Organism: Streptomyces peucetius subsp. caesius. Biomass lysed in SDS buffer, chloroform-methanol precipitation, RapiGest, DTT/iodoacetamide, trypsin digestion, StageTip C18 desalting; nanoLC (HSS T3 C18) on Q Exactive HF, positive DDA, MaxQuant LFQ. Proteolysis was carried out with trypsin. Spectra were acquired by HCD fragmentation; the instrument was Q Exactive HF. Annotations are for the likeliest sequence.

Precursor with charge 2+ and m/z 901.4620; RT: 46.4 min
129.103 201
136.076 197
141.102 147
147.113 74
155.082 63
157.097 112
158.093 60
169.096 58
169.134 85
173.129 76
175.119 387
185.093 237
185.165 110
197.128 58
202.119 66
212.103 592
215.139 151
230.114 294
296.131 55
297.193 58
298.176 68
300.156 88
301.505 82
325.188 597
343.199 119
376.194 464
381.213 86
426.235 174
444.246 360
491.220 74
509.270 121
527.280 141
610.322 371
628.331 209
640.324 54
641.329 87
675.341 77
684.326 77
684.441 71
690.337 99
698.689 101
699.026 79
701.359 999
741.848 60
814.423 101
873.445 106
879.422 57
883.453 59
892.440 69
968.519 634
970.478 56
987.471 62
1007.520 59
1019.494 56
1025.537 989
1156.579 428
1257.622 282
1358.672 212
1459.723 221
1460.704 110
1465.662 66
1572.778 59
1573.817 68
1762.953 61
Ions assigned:
  701.359 y6
  1025.537 y10
  968.519 y9
  325.188 b3-H2O
  212.103 b2-H2O
  376.194 y3
  1156.579 y11
  175.119 y1
  444.246 b4
  230.114 b2
  1257.622 y12
  1459.723 y14
  1358.672 y13
  628.331 b6-H2O
  426.235 b4-H2O
  215.139 internal TL
  527.280 b5-H2O
  343.199 b3
  684.326 y6-NH3
  491.220 y4
  202.119 a2
  155.082 internal GP
  158.093 y1-NH3
  1007.520 y10-H2O
  197.128 internal TL-H2O
Best hit: [Carbamidomethyl]-ATLTTTMGPGIPLDSNR (0.70); else anything else (0.30)
Precursor neutral mass: 1800.909 Da